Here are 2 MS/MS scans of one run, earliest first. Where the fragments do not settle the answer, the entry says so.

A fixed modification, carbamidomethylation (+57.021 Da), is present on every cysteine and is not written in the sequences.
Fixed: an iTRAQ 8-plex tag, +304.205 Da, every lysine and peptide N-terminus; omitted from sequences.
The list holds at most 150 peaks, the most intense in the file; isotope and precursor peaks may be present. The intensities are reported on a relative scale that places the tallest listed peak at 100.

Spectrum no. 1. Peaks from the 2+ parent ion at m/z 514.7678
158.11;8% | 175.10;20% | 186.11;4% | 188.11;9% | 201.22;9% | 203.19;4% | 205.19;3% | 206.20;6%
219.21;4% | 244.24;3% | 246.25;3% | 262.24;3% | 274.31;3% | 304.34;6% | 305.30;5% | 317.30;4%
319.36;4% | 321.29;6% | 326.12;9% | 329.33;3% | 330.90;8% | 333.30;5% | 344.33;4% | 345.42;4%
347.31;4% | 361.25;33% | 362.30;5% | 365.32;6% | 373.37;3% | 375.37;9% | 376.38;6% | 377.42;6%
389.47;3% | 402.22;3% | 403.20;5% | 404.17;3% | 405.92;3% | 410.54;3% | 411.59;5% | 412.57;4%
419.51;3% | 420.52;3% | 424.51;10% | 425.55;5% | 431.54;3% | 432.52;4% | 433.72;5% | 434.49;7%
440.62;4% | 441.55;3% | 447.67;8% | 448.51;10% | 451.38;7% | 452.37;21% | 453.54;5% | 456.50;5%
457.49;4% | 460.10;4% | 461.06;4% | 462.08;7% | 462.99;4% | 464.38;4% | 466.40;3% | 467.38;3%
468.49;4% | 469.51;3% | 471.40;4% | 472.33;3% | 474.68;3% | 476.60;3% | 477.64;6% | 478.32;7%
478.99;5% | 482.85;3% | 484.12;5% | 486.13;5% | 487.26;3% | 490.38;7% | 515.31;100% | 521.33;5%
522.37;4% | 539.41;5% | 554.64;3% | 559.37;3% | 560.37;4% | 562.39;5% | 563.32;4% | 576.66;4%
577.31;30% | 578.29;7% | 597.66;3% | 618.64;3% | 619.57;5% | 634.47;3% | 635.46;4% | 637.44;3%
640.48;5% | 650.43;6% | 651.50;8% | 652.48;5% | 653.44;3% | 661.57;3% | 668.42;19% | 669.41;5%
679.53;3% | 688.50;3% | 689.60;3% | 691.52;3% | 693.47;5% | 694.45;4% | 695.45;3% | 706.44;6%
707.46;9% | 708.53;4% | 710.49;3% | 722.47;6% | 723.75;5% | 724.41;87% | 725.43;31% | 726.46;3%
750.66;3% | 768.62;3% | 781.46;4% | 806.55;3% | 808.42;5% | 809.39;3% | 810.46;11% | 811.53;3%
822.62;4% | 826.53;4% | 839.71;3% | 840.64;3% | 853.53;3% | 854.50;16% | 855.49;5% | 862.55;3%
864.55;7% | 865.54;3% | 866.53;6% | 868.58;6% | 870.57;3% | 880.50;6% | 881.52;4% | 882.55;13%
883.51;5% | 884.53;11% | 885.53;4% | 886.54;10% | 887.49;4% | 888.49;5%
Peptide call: not identified

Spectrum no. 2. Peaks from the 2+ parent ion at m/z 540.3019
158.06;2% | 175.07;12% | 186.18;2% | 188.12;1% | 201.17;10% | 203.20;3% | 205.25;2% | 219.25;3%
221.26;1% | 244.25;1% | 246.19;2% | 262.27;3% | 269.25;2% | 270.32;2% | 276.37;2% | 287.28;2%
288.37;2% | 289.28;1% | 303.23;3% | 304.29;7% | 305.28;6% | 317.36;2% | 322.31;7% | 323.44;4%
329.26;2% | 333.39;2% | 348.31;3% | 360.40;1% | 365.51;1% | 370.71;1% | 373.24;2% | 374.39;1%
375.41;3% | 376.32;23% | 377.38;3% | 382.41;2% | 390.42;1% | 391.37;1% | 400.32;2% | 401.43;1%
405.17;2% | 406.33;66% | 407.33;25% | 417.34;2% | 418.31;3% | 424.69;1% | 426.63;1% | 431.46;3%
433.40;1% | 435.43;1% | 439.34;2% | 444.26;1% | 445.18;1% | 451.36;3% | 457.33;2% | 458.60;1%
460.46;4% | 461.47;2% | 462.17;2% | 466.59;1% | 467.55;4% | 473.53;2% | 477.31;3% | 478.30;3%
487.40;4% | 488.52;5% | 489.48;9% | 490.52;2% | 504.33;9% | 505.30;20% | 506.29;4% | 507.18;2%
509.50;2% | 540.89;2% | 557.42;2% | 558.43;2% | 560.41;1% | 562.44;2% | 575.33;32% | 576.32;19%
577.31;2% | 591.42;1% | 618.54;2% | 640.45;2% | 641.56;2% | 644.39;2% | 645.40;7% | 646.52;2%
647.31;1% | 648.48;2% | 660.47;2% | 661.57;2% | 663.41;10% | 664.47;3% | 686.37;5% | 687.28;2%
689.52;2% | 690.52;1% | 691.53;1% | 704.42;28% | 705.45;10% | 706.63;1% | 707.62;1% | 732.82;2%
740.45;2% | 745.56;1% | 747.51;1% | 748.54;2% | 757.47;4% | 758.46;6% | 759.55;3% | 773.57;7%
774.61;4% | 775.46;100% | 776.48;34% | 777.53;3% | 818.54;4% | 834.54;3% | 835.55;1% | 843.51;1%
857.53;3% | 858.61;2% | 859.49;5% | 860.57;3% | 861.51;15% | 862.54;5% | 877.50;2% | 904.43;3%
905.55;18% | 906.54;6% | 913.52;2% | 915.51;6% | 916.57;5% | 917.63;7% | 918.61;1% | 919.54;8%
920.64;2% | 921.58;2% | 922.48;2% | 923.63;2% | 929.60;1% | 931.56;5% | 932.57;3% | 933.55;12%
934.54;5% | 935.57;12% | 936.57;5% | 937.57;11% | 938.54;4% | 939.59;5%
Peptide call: unknown

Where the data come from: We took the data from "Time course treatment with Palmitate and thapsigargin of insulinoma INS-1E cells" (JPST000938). The sample originates from Rattus rattus. For digestion, trypsin was used. These are CID spectra acquired on LTQ Orbitrap Velos. MS2 resolution: low (0.5 m/z tolerance).